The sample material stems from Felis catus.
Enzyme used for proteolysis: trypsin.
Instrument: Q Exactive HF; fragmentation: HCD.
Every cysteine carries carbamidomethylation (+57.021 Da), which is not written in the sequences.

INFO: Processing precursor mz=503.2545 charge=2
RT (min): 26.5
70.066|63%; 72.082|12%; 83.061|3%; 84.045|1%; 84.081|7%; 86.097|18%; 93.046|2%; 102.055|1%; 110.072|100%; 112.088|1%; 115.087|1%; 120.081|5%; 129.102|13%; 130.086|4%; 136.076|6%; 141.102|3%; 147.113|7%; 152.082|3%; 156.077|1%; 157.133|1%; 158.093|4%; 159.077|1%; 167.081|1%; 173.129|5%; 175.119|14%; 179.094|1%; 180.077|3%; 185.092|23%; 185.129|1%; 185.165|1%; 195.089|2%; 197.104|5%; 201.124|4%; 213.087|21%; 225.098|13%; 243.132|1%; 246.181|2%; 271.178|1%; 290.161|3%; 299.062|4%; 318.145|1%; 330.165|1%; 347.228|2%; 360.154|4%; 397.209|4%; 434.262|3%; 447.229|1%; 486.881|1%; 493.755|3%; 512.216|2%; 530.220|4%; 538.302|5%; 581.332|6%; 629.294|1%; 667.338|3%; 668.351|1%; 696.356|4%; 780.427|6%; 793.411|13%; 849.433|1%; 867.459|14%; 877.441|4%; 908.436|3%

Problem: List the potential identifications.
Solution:
* PDPDFSTVK (99%)

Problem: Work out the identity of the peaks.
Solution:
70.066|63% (imm(P)); 72.082|12% (imm(V)); 83.061|3% (unassigned); 84.045|1% (unassigned); 84.081|7% (imm(K-NH3)); 86.097|18% (unassigned); 93.046|2% (unassigned); 102.055|1% (unassigned); 110.072|100% (unassigned); 112.088|1% (unassigned); 115.087|1% (unassigned); 120.081|5% (imm(F)); 129.102|13% (y1-H2O); 130.086|4% (y1-NH3); 136.076|6% (unassigned); 141.102|3% (unassigned); 147.113|7% (y1); 152.082|3% (unassigned); 156.077|1% (unassigned); 157.133|1% (unassigned); 158.093|4% (unassigned); 159.077|1% (unassigned); 167.081|1% (unassigned); 173.129|5% (unassigned); 175.119|14% (unassigned); 179.094|1% (unassigned); 180.077|3% (unassigned); 185.092|23% (a2); 185.129|1% (unassigned); 185.165|1% (unassigned); 195.089|2% (unassigned); 197.104|5% (unassigned); 201.124|4% (unassigned); 213.087|21% (b2); 225.098|13% (unassigned); 243.132|1% (unassigned); 246.181|2% (y2); 271.178|1% (unassigned); 290.161|3% (unassigned); 299.062|4% (unassigned); 318.145|1% (unassigned); 330.165|1% (unassigned); 347.228|2% (y3); 360.154|4% (PDF internal); 397.209|4% (y7^2); 434.262|3% (y4); 447.229|1% (unassigned); 486.881|1% (unassigned); 493.755|3% (unassigned); 512.216|2% (unassigned); 530.220|4% (unassigned); 538.302|5% (unassigned); 581.332|6% (y5); 629.294|1% (unassigned); 667.338|3% (unassigned); 668.351|1% (unassigned); 696.356|4% (y6); 780.427|6% (unassigned); 793.411|13% (y7); 849.433|1% (unassigned); 867.459|14% (unassigned); 877.441|4% (unassigned); 908.436|3% (y8)

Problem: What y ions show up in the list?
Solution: y1, y2, y3, y4, y5, y6, y7 and y8.

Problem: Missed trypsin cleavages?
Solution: No missed cleavages.

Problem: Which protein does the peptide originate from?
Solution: Phosphoglucomutase 2 like 1 (PGM2L1, A0ABI7YCV8), residues 329 to 337.

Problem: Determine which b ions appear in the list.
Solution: b2.